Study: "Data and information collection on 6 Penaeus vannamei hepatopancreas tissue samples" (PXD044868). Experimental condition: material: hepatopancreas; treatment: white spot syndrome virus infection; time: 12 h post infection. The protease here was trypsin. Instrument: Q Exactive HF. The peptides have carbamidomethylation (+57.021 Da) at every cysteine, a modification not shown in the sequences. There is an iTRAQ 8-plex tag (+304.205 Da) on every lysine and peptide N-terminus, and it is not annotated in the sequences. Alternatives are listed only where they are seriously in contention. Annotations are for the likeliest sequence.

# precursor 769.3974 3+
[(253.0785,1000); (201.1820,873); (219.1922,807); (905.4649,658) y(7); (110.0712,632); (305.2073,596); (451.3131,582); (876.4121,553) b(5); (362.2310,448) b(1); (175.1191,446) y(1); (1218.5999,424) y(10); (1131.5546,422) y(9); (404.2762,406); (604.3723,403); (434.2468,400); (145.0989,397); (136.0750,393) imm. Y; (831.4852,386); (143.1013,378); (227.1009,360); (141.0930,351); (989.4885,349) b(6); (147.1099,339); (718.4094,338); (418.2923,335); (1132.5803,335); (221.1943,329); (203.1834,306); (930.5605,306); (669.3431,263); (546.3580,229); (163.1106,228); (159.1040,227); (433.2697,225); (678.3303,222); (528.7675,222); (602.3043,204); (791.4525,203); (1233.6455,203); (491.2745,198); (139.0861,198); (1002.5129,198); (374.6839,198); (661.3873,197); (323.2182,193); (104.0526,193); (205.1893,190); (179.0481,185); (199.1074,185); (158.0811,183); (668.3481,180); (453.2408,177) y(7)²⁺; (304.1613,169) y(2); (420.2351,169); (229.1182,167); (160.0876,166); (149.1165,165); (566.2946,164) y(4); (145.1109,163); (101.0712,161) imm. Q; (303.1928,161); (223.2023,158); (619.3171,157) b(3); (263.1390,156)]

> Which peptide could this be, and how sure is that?
* GPCEQLVSPEPEIYVER: almost certain

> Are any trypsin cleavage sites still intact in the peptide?
Missed cleavages: none.